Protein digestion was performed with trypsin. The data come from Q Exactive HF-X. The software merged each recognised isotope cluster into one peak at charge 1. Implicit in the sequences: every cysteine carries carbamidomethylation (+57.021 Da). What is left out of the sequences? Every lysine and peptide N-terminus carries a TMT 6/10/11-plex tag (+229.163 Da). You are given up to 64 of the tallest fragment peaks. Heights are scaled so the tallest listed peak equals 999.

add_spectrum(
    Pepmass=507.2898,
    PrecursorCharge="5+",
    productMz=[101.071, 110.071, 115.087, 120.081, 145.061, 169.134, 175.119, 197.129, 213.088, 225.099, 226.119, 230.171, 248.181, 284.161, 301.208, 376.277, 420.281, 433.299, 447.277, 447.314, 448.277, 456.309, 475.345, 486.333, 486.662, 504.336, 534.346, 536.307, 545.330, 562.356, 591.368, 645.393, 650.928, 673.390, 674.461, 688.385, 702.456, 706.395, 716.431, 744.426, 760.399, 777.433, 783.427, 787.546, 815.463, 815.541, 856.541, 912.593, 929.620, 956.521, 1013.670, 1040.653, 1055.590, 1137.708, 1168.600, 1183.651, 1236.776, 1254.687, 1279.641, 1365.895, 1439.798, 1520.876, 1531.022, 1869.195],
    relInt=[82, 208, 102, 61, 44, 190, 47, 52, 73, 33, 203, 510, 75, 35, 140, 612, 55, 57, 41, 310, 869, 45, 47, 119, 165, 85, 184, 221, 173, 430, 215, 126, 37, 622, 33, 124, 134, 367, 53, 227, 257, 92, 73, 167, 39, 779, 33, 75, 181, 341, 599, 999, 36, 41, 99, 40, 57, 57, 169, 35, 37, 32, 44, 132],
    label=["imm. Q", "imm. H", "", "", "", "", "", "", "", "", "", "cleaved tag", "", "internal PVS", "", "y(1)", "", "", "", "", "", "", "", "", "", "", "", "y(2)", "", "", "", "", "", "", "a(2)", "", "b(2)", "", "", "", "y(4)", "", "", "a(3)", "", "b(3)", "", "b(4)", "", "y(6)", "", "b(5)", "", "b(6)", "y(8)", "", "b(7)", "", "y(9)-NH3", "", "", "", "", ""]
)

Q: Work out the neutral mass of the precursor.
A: It is 2531.413 Da, since (m/z − 1.00728) × 5 gives that value.

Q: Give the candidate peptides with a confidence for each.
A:
#1 DKLPQPVQPDPVSHCK (0.99)

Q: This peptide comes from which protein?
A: Integrin beta-1 (ITGB1, P05556), residues 677 to 692.